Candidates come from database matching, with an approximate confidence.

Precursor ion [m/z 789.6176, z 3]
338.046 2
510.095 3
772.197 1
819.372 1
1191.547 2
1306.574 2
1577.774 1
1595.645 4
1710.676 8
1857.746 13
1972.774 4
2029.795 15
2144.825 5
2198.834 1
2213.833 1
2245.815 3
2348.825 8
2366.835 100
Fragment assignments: 819.37: y7; 1191.55: y10; 1306.57: y11; 1595.65: y13; 1710.68: y14; 1857.75: y15; 1972.77: y16; 2029.80: y17; 2144.83: y18; 338.05: b2; 510.10: b4; 772.20: b6; 2366.84: precursor
Candidate: C(+119.00)DGDFDC(+57.02)EDRTDEANC(+57.02)PTK
Estimated confidence: 0.90
Precursor mass error: +5.0 ppm
Protein match: Basement membrane-specific heparan sulfate proteoglycan core protein (HSPG2, P98160)
Location: 344-362
Protein's organism: Homo sapiens
Residues the ladder does not order: C7-E8, R10-D12, E13-K19

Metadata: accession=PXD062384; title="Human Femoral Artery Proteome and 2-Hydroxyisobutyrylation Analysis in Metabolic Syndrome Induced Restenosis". Organism: Homo sapiens. The protease here was trypsin. Data were collected on timsTOF Pro. Fragment peaks have been charge-reduced to 1+ wherever their charge could be determined.